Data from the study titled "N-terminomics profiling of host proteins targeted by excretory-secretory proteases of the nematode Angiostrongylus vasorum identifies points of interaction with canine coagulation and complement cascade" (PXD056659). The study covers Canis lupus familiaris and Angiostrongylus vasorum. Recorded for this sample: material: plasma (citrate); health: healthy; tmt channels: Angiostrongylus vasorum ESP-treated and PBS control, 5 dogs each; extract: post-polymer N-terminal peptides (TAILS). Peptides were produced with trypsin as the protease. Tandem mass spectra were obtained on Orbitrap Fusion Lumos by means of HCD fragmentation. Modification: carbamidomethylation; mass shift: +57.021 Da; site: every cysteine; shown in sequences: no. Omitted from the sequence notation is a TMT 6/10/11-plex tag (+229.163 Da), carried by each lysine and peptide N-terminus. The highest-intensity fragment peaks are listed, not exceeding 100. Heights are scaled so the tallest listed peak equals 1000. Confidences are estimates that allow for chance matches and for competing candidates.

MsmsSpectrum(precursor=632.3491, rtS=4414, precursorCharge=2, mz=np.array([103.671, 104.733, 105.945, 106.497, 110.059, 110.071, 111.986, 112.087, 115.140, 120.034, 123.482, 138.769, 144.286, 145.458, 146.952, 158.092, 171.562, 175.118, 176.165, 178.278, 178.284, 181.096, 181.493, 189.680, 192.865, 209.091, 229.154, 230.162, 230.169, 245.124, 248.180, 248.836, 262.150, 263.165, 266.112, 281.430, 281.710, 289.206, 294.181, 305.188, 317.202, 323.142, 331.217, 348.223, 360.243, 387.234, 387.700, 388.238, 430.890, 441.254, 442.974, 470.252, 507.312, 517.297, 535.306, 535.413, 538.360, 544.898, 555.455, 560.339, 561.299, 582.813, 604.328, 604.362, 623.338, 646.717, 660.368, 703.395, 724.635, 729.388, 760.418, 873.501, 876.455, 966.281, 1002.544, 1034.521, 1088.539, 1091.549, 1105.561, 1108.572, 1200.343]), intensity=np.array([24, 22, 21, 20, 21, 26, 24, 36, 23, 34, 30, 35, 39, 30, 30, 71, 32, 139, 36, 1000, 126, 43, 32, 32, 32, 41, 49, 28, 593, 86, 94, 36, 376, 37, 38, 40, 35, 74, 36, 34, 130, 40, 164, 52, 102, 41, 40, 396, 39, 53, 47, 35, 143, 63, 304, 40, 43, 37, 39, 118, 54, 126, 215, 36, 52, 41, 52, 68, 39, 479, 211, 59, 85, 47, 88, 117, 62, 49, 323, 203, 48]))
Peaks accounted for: y1+ +R at 175.118; y2+ +S at 262.150; y5+ +GLE at 561.299; y6+ +V at 660.368; y7+ +S[Dehydrated] at 729.388; y8+ +F at 876.455; b1+ +S at 317.202; b2+ +A at 388.238; b3+ +F at 535.306; b4+ +S[Dehydrated] at 604.328; b5+ +V at 703.395; b6+ +G at 760.418; b7+ +L at 873.501; b8+ +E at 1002.544; y1-NH3+ at 158.092; y2-NH3+ at 245.124; b3-H2O+ at 517.297; a1+ at 289.206; a2+ at 360.243; a3+ at 507.312; precursor-H2O++ at 623.338; R-NH3 immonium at 112.087; whole tag at 230.169
Peptide candidates:
- SAFS[Dehydrated]VGLESR: good
PTMs: dehydration on S4
Monoisotopic mass: 1262.6822 Da
Share of listed intensity explained: 49%
Stretches of unproven order: none